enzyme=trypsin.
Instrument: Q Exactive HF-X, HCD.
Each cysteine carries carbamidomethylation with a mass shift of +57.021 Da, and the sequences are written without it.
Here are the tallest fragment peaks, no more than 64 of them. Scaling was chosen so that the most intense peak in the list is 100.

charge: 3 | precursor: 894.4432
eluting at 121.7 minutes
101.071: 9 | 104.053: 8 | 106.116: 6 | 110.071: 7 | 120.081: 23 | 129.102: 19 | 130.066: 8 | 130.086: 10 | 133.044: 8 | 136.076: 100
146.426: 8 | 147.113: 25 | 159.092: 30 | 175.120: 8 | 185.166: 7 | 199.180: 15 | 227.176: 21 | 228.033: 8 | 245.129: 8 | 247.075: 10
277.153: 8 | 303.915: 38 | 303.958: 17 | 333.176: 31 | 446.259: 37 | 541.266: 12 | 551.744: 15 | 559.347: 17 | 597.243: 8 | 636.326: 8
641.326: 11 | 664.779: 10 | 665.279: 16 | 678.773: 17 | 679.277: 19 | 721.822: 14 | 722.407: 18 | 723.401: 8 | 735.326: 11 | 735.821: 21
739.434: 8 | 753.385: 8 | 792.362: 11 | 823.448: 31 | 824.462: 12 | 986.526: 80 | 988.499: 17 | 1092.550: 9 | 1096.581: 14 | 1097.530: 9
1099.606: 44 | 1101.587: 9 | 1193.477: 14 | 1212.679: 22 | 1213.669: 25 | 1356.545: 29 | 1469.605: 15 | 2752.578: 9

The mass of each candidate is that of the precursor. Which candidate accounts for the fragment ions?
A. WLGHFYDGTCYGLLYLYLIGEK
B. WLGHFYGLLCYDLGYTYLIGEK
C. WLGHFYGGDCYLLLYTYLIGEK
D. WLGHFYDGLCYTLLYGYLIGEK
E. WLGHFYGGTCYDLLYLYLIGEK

C, peptide WLGHFYGGDCYLLLYTYLIGEK. Matched fragment ions of the b and y series: 6 for A, 9 for B, 16 for C, 6 for D and 6 for E.

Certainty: very strong
Peak identities:
- Imm-H, 110.071
- Imm-F, 120.081
- y1-H2O, 129.102
- y2-NH3(2+), 130.066
- y1-NH3, 130.086
- Imm-C(cam), 133.044
- Imm-Y, 136.076
- y1, 147.113
- Imm-W, 159.092
- int(LL-CO), 199.180
- int(LL), 227.176
- int(YL), 277.153
- y3, 333.176
- y4, 446.259
- int(LYTY), 541.266
- y5, 559.347
- b10(2+), 597.243
- b5, 641.326
- b11(2+), 678.773
- b11(2+) M+1, 679.277
- y6, 722.407
- b12(2+), 735.326
- y7, 823.448
- y8, 986.526
- y9, 1099.606
- b10, 1193.477
- y10, 1212.679
- b11, 1356.545
- b12, 1469.605